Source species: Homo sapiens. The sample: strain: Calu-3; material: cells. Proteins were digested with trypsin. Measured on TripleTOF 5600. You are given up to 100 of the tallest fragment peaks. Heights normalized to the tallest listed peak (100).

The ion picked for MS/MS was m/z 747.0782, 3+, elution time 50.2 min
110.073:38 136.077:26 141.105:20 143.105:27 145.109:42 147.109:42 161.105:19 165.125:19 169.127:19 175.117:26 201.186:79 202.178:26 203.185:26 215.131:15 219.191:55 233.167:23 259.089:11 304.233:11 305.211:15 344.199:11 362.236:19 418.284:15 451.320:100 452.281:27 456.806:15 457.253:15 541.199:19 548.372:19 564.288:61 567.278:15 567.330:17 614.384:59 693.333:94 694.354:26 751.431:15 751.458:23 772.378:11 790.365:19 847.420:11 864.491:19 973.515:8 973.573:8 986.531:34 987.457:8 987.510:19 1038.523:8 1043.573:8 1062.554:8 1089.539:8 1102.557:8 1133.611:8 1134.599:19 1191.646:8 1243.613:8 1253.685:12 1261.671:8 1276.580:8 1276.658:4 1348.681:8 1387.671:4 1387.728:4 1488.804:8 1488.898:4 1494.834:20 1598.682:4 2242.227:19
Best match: [+304.2054]-GSDEPPVFLEIHYK[+304.2054] (90%)
Mass error: -0.8 ppm
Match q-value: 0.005
Protein match: Cytosol aminopeptidase (LAP3, P28838)
Taxon: Homo sapiens
Neutral mass: 2238.213 Da
Order taken from the database: S2-D3, P5-I11
Peak annotations:
451.320  y1
614.384  y2
751.431  y3
362.236  b1
564.288  b3
693.333  b4
1488.804  b11
772.378  b5-H2O
344.199  int(PVF)
110.073  imm H
136.077  imm Y